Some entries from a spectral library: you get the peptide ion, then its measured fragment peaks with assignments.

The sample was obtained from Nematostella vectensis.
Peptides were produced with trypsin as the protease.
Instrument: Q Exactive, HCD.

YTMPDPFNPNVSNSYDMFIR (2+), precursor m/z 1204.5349
175.119 11 y1
212.103 15 internal NP
213.087 9 internal PD
217.134 9 internal PF-CO
244.166 6
245.129 11 internal PF
247.108 16 b2-H2O
265.119 8 b2
325.187 7
344.127 9 internal MPD
359.171 23 internal PFN
367.234 5
378.148 11 b3-H2O
457.208 10 internal PDPF
497.234 6
554.223 8
566.316 18 y4
571.254 15 internal PDPFN
681.338 5 y5
688.347 10
721.842 6 y12(2+)
745.351 5
892.412 6 y15-NH3(2+)
900.922 19 y15(2+)
931.431 7 y7
966.385 8
1006.965 18 y17(2+)
1045.472 9 y8
1072.481 10 y18(2+)
1132.509 35 y9
1196.038 6 precursor-NH3(2+)
1231.580 9 y10
1345.629 5 y11
1425.647 6 y12-NH3
1442.674 100 y12
1556.717 23 y13
1634.778 10
1800.843 21 y15
2012.910 6 y17
2013.861 6
Reliability: confident

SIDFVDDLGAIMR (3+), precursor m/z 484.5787
101.071 4
104.053 5 imm M
117.066 4
120.081 20 imm F
128.107 4
150.057 2
157.133 3
158.093 4 y1-NH3
173.129 75 a2
175.119 19 y1
201.123 26 b2
210.125 5 y3(2+)
219.149 7 internal FV-CO
229.117 4 internal ID
231.061 6 internal DD
235.108 31 internal DF-CO
242.150 9 internal LGA
247.143 4 internal FV
263.102 24 internal DF
289.133 13 y2-NH3
306.160 27 y2
316.149 22 b3
330.129 6 internal VDD
362.171 8 internal DFV
419.243 29 y3
431.188 4
435.225 8 a4
441.322 6
463.217 11 b4
477.196 6 internal DFVD
490.280 21 y4
530.274 4 y5-NH3
544.276 2 b5-H2O
547.302 100 y5
562.283 4 b5
592.222 4
660.387 10 y6
775.418 8 y7
792.336 5 b7
890.438 13 y8
Reliability: confident

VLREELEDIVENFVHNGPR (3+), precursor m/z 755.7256
159.092 18
165.102 10 y3(2+)
187.144 20
201.123 10 internal DI-CO
214.119 23
215.139 8
229.119 10 internal DI
229.154 18
272.172 8 y2
290.651 20 y5(2+)
308.106 11
313.187 25
329.193 16 y3
443.236 26 y4
470.742 13 y8(2+)
492.754 30 b8(2+)
499.264 8
535.265 9 y9(2+)
549.297 13 b9(2+)
580.295 48 y5
584.796 8 y10(2+)
679.363 35 y6
750.051 21 precursor-NH3(3+)
794.412 10
826.431 20 y7
869.471 10 b7
878.382 8
879.380 12
880.382 15
940.474 37 y8
984.499 100 b8
1011.420 11
1052.491 11 y9-NH3
1069.517 43 y9
1097.583 50 b9
1168.594 17 y10
1196.680 15
1197.455 10
1325.695 9 b11
1440.744 8
Reliability: confident

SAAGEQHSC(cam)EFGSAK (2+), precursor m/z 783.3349
110.071 22 imm H
120.081 24 imm F
129.066 11 internal AG
129.102 75 y1-H2O
130.086 51 y1-NH3
131.082 61 a2
147.113 77 y1
159.077 93 b2
185.092 11
187.071 9 internal GE
200.139 10 y2-H2O
218.149 61 y2
230.113 30 b3
258.108 30 internal EQ
305.182 40 y3
362.204 63 y4
398.165 20 b5-H2O
416.175 25 b5
509.271 53 y5
511.720 21 y9(2+)
566.744 11 y10-H2O(2+)
567.241 39 y10-NH3(2+)
638.311 20 y6
653.292 11
660.267 9 y12-NH3(2+)
668.782 63 y12(2+)
681.293 32 b7
704.302 67 y13(2+)
733.850 28
739.818 17 y14(2+)
768.325 20 b8
774.327 49 precursor-H2O(2+)
798.344 34 y7
885.378 99 y8
1022.434 100 y9
1057.393 24 b10
1133.468 28 y10-NH3
1150.495 11 y10
1261.493 11 b12
1336.570 18
Reliability: confident